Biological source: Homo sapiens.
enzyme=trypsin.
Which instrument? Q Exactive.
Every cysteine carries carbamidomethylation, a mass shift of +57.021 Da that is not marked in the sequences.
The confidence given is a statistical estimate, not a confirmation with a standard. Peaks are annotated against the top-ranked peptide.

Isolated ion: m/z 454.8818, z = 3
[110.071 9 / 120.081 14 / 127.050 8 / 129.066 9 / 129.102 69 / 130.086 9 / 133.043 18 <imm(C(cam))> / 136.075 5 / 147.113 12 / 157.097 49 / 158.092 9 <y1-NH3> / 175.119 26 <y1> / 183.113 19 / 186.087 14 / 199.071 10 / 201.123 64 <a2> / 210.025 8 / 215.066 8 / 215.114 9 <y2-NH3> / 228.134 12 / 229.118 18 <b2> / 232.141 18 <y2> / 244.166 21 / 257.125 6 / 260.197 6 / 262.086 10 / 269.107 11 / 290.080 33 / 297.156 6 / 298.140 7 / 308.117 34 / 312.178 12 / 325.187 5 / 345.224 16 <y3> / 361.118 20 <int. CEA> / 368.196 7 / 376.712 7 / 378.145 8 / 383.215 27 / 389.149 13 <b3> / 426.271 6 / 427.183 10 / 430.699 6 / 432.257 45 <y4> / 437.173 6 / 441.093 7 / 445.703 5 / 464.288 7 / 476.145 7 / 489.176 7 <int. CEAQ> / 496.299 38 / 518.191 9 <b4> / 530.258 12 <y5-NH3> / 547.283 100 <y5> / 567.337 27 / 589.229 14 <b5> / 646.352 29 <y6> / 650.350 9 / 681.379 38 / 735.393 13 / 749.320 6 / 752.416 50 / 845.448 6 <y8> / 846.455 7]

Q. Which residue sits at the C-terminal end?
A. R, arginine.

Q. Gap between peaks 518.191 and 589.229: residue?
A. With a residue mass of 71.037, alanine (A) matches the gap of 71.038.

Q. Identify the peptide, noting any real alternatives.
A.
  DICEAQVN[Deamidated]SLGR (very high, 99%)

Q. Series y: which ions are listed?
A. y1, y2, y3, y4, y5, y6 and y8.

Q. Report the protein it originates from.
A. Complement C3 (C3, Q2UVX4, Bos taurus), residues 1155 to 1166.